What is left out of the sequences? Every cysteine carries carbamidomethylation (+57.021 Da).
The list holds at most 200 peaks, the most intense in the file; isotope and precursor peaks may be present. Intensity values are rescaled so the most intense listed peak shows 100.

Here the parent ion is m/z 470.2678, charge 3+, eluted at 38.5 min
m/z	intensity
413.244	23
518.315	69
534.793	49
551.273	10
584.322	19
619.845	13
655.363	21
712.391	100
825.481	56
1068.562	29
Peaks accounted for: 518.315 -> y4 | 655.363 -> y5 | 712.391 -> y6 | 825.481 -> y7 | 413.244 -> y7²⁺ | 1068.562 -> y9 | 534.793 -> y9²⁺ | 619.845 -> y11²⁺ | 584.322 -> b6
Candidate: GIAVGWLGHPVFR
Match confidence: 0.99
Alternatives: -
PTMs: none
Calculated monoisotopic mass: 1407.7775 Da
Cleavages seen: 6 of 12
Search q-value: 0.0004
Source protein: Photosystem II CP47 reaction center protein (psbB, P56777)
Measured neutral mass: 1407.782 Da
Order taken from the database: G1-I2, A3-V4, G5-W6, P10-R13

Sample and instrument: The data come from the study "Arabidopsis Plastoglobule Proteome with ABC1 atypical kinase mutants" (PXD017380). Species of origin: Arabidopsis thaliana. Sample details: strain: Col-0; time: 2.5 weeks growth; medium: soil, 16 hour photoperiod. Enzyme: trypsin. Note that the instrument was Q Exactive.